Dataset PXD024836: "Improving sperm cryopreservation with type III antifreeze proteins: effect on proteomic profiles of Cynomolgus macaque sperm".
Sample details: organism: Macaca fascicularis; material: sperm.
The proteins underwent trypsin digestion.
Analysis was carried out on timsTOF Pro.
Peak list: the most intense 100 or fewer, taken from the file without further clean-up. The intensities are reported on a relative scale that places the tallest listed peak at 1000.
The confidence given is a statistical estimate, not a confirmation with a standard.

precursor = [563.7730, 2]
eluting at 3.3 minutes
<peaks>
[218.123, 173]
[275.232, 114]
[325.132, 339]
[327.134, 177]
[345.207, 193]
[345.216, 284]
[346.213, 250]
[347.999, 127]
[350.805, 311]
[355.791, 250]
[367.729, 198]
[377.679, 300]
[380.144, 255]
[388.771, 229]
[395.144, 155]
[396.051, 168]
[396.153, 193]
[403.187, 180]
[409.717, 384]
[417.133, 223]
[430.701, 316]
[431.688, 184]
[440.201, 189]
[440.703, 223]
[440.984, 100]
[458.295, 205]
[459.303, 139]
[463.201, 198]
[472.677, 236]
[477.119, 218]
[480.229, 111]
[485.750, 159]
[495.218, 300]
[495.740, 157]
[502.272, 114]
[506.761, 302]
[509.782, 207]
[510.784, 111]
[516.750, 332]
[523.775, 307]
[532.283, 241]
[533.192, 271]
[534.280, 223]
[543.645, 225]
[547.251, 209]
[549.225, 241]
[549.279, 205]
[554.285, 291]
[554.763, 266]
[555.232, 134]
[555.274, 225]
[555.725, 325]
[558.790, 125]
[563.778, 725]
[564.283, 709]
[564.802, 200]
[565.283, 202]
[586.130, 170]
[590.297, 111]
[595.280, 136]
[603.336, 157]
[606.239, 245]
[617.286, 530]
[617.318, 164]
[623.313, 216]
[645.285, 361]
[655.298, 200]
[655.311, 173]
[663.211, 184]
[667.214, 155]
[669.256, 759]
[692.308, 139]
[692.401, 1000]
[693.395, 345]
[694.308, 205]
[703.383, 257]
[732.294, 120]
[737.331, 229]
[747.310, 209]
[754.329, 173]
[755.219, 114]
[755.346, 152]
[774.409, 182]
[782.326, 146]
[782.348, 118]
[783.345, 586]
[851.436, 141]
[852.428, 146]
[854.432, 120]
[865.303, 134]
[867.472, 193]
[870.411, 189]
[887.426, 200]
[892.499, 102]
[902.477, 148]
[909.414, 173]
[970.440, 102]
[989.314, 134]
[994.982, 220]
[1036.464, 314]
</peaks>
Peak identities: y3 = 345.216; y4 = 458.295; y6 = 692.401; y7 = 852.428; b5 = 669.256; b6 = 782.348; b7^2 = 440.201; b3-H2O = 417.133; precursor-H2O^2 = 554.763; precursor-NH3^2 = 555.274; precursor^2 = 563.778; precursor^2 13C = 564.283
Best candidate: HHC[+57.0215]PHLPTK, 90%
Mass error: -16.6 ppm
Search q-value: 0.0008